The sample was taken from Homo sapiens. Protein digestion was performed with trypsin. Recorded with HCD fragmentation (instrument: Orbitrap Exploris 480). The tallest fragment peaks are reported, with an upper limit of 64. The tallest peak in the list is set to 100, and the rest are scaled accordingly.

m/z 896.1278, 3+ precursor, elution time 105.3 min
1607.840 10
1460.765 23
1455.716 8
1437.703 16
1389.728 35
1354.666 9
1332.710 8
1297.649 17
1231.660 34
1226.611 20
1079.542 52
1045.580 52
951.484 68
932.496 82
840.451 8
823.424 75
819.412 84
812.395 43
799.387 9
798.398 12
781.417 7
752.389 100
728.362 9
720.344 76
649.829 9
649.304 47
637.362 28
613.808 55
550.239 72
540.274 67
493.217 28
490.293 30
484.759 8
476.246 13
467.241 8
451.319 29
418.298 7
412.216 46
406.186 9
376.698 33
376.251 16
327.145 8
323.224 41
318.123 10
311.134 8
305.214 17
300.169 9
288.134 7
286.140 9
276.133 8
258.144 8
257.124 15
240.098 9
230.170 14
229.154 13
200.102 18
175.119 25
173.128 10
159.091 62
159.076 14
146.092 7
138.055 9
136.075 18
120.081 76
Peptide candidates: {"(tmtpro)-ANFDAQQFAGTWLLVAVGSAC(cam)R": "confident"}
PTMs: a TMTpro tag on the N-terminus and carbamidomethylation on C21; Formula: C114[13C]7H185N31[15N]2O34S; Calculated mass: 2685.3658 Da; Precursor error: -1.6 ppm; Share of listed intensity explained: 71%; Bond coverage: 20 of 21; Measured neutral mass: 2685.362 Da; Order not fixed by the main ion series: A20-C21
Assigned peaks: b4 (752.389) | y8 (819.412) | y9 (932.496) | y7 (720.344) | imm(F) (120.081) | b5 (823.424) | y5 (550.239) | b6 (951.484) | imm(W) (159.091) | y10 (1045.580) | b7 (1079.542) | y6 (649.304) | y13 (1389.728) | y11 (1231.660) | b2 (490.293) | y4 (493.217) | b3 (637.362) | y1 (175.119) | y14 (1460.765) | b8 (1226.611) | int. AQ (200.102) | b9 (1297.649) | intact tag (305.214) | b11-18 (1437.703) | b1 (376.251) | int. QQ (257.124) | int. GT (159.076) | y15 (1607.840) | y2-17 (318.123) | y3 (406.186) | b10 (1354.666) | int. WL (300.169) | int. QF (276.133) | b11 (1455.716) | y12 (1332.710) | int. TW (288.134)